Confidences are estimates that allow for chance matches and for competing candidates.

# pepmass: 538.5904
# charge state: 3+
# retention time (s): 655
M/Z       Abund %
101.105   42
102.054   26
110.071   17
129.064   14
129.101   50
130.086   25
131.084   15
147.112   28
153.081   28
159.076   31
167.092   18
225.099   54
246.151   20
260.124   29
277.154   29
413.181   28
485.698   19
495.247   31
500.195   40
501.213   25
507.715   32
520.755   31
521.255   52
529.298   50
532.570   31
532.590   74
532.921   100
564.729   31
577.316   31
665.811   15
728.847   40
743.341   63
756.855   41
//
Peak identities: y1 +K = 147.112, y8(2+) = 521.255, y12(2+) = 756.855, b2 +TG = 159.076, b7(2+) = 413.181, b8(2+) +C[Propionamide] = 500.195, y1-H2O = 129.101, y1-NH3 = 130.086, b9-H2O(2+) = 564.729, a2 = 131.084, a3 = 260.124, precursor-H2O(3+) = 532.590, precursor-NH3(3+) = 532.921, Imm-E = 102.054, Imm-H = 110.071
Proposed peptide: TGEERHDC[Propionamide]FLAHK
Probability correct: 0.85
Close rivals: anything else (0.15)
Modified residues: propionamide on C8
Formula: C68H104N22O22S
Precursor error: +4.8 ppm
Bonds covered: 6 of 12
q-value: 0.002
Neutral mass: 1612.749 Da

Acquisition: Proteins were subjected to digestion with trypsin. Fragmentation was carried out by HCD.